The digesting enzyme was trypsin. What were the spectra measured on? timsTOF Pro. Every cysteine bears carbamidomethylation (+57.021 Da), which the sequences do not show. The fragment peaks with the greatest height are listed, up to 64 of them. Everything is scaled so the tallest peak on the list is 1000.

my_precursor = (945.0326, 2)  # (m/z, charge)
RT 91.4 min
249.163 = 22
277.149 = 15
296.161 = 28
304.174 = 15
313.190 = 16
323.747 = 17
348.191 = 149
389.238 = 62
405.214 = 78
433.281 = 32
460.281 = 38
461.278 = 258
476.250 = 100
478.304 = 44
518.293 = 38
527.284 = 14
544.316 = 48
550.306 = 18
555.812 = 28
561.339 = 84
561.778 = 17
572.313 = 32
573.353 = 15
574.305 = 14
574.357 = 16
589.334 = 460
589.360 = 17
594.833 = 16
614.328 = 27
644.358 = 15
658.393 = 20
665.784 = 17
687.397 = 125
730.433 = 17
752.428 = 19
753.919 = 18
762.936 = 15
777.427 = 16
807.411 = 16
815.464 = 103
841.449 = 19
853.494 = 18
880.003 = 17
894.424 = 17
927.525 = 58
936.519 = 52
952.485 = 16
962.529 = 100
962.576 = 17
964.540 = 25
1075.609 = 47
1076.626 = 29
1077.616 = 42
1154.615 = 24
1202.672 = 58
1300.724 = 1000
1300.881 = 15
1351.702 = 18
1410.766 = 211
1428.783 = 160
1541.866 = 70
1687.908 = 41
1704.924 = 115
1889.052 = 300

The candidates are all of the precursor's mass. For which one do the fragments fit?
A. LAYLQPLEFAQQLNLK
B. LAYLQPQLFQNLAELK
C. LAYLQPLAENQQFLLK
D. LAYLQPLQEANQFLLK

The answer is B.

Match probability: 99%
Labelled peaks:
348.191 → b3
389.238 → y3
405.214 → YLQ internal
433.281 → a4
460.281 → y4
461.278 → b4
476.250 → AYLQ internal
561.339 → a5
572.313 → b5-NH3
573.353 → y5
589.334 → b5
614.328 → PQLFQ internal
687.397 → y6
762.936 → y13-NH3 2+
815.464 → y7
927.525 → b8
936.519 → p-NH3 2+
962.529 → y8
1075.609 → y9
1202.672 → b10
1300.724 → y11
1410.766 → y12-H2O
1428.783 → y12
1541.866 → y13
1687.908 → y14-NH3
1704.924 → y14
1889.052 → p